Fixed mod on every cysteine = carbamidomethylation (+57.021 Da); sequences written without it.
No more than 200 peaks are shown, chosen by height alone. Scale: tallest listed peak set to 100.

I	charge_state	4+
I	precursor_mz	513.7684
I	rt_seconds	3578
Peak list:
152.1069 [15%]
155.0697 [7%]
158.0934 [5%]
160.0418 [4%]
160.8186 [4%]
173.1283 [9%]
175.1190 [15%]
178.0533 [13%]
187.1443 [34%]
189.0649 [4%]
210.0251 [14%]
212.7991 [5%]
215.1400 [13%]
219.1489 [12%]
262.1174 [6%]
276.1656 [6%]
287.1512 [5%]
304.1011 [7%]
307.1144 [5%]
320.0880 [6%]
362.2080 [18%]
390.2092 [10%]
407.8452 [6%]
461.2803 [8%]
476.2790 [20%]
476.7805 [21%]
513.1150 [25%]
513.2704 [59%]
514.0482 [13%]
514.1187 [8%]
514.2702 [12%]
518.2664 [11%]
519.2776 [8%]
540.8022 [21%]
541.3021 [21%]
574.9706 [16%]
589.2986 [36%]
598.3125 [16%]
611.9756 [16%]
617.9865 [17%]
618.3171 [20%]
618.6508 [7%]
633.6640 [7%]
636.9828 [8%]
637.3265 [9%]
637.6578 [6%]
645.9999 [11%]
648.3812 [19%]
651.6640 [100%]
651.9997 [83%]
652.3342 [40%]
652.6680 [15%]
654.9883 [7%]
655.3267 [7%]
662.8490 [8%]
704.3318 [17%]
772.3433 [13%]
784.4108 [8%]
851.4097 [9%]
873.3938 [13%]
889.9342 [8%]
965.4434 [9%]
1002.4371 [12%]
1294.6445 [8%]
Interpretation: VTERELEDEFRAFGVVR, near certain
Formula: C90H142N26O29 | Bond coverage: 9 of 16 | Order not fixed by the main ion series: R4-E7, F10-R11, A12-V15
Fragment matches: y1-NH3 158.0934, a2 173.1283, y1 175.1190, y8++ 476.2790, y8++ isotope 476.7805, y9++ 540.8022, y9++ isotope 541.3021, y14+++ 574.9706, y10-H2O++ 589.2986, y10++ 598.3125, y15+++ 617.9865, y15+++ isotope 618.3171, y15+++ 2nd isotope 618.6508, y6 648.3812, y16+++ 651.6640, y16+++ isotope 651.9997, y16+++ 2nd isotope 652.3342, y16+++ 3rd isotope 652.6680, b15++ 889.9342
Apparently also in the isolation window: TLFVINFDAQNTR (3+), giving b2 215.1400, y2 276.1656, b3 362.2080, y3 390.2092, y4 518.2664, y6 704.3318, y8 965.4434

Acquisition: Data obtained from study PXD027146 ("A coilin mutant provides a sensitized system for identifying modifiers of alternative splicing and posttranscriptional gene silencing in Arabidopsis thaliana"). This sample is of Arabidopsis thaliana origin. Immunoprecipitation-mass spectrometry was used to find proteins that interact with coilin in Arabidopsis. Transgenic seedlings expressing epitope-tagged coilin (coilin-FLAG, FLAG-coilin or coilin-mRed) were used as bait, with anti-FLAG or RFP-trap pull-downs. Sample details: strain: Col-0; material: seedlings; time: 2 weeks old. Digestion enzyme: trypsin. Run on Q Exactive, fragmented with HCD.